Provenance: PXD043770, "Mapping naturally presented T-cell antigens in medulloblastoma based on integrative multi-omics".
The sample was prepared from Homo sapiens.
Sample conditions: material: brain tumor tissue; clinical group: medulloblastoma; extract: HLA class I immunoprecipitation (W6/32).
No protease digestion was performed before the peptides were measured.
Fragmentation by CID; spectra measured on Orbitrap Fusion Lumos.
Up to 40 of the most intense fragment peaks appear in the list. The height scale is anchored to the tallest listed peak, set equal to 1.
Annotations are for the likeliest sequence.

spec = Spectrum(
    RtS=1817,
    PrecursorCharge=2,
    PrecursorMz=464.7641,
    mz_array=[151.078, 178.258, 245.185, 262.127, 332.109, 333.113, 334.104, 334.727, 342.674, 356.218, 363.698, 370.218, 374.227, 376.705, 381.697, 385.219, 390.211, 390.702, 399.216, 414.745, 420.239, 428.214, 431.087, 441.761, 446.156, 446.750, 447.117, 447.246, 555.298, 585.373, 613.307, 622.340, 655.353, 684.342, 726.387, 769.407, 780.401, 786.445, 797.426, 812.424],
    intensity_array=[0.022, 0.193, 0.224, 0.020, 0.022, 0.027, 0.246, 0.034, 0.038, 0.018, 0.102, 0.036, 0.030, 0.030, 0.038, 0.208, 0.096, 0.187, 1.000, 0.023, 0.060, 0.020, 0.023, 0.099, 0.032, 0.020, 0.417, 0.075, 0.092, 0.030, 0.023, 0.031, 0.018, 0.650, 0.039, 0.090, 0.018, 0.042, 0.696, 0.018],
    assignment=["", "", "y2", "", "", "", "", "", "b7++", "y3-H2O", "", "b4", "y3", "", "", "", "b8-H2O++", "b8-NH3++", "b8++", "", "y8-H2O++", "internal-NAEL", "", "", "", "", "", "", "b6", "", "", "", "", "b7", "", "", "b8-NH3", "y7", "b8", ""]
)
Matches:
#1 AAARNAELL (very strong, 99%)
Mods: none
Formula: C39H69N13O13
Monoisotopic mass: 927.5138 Da
Matched intensity: 63%
From protein: Glial fibrillary acidic protein (GFAP, P14136)
Protein positions: 267-275
Organism: Homo sapiens
Observed mass: 927.514 Da
Residues whose order the peaks leave open: A3-R4, N5-A6